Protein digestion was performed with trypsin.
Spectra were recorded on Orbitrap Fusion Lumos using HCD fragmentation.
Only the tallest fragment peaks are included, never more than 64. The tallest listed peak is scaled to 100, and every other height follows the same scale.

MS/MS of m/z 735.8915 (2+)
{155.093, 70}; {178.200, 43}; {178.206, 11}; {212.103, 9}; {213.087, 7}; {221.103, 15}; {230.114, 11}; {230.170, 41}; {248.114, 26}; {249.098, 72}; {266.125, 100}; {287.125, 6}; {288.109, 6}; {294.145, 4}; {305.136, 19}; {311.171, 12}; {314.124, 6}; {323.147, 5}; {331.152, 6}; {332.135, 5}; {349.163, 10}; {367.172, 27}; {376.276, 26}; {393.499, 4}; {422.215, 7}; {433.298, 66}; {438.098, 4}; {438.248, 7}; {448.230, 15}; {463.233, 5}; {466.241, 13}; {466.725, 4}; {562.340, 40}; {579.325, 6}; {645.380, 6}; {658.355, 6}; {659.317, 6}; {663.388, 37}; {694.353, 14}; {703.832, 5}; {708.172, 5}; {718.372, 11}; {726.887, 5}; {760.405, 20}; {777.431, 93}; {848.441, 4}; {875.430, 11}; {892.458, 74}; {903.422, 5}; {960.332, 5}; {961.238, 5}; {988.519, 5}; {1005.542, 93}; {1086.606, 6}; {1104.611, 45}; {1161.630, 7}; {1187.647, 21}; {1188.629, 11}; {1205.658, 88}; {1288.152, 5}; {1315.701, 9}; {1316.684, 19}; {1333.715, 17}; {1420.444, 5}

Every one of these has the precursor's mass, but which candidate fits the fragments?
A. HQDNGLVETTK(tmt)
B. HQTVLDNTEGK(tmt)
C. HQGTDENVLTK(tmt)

Final answer: B, HQTVLDNTEGK(tmt). Count of matched b and y ions: 4 for A, 15 for B and 5 for C.

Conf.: 99%
Interpreted peaks:
- y1, 376.276
- y2, 433.298
- y3, 562.340
- y4, 663.388
- y5, 777.431
- y6, 892.458
- y7, 1005.542
- y8, 1104.611
- y9, 1205.658
- y10, 1333.715
- b2, 266.125
- b3, 367.172
- b4, 466.241
- b5, 579.325
- b6, 694.353
- y4-H2O, 645.380
- y5-NH3, 760.405
- y6-NH3, 875.430
- y7-NH3, 988.519
- y8-H2O, 1086.606
- y9-H2O, 1187.647
- y9-NH3, 1188.629
- y10-H2O, 1315.701
- y10-NH3, 1316.684
- y10-H2O^2+, 658.355
- b2-H2O, 248.114
- b2-NH3, 249.098
- b3-H2O, 349.163
- b4-H2O, 448.230
- a4, 438.248
- parent-H2O^2+, 726.887
- int QT-H2O, 212.103
- int QT, 230.114
- whole tag, 230.170